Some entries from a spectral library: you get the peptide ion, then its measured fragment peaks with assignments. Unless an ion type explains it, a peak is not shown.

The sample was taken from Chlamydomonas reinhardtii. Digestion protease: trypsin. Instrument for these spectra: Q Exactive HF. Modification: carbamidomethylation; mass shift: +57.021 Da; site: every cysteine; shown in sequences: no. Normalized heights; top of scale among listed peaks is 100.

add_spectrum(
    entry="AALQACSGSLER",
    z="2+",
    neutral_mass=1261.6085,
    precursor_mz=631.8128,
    peaks=[
    (175.1192, 4, "y1"),
    (242.1498, 3, "LQ internal"),
    (561.2964, 6, "y5"),
    (648.3318, 20, "y6"),
    (702.3220, 3, "b7"),
    (808.3614, 56, "y7"),
    (879.3967, 100, "y8"),
    (989.4485, 7, "y9-H2O"),
    (990.4327, 29, "y9-NH3"),
    (1007.4550, 53, "y9")
]
)
Probability: 99%

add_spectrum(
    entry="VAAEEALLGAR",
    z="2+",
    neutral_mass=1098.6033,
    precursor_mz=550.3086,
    peaks=[
    (171.1123, 9, "b2"),
    (175.1187, 12, "y1"),
    (600.3819, 24, "y6"),
    (729.4268, 64, "y7"),
    (858.4633, 34, "y8"),
    (929.5037, 100, "y9"),
    (1000.5405, 57, "y10")
]
)
Probability: 99%

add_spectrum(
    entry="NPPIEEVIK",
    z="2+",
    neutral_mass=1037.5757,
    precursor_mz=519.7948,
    peaks=[
    (129.1022, 4, "y1-H2O"),
    (147.1125, 4, "y1"),
    (184.1078, 5, "a2"),
    (340.1858, 3, "PIE internal"),
    (358.1606, 3, "EEV internal"),
    (469.2285, 18, "PIEE internal"),
    (488.3080, 3, "y4"),
    (568.2972, 23, "PIEEV internal"),
    (617.3507, 17, "y5"),
    (665.3458, 8, "PPIEEV internal"),
    (730.4372, 23, "y6"),
    (827.4873, 100, "y7"),
    (924.5388, 10, "y8")
]
)
Probability: 99%

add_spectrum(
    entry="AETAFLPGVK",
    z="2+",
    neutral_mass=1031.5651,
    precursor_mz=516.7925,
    peaks=[
    (120.0810, 15, "F immonium"),
    (129.1022, 15, "y1-H2O"),
    (147.1131, 6, "y1"),
    (173.0923, 14, "a2"),
    (201.0867, 13, "b2"),
    (254.1501, 10, "PGV internal"),
    (284.1250, 7, "b3-H2O"),
    (400.2560, 100, "y4"),
    (513.3417, 22, "y5"),
    (660.4145, 34, "y6"),
    (731.4445, 20, "y7"),
    (832.4883, 43, "y8")
]
)
Probability: 90%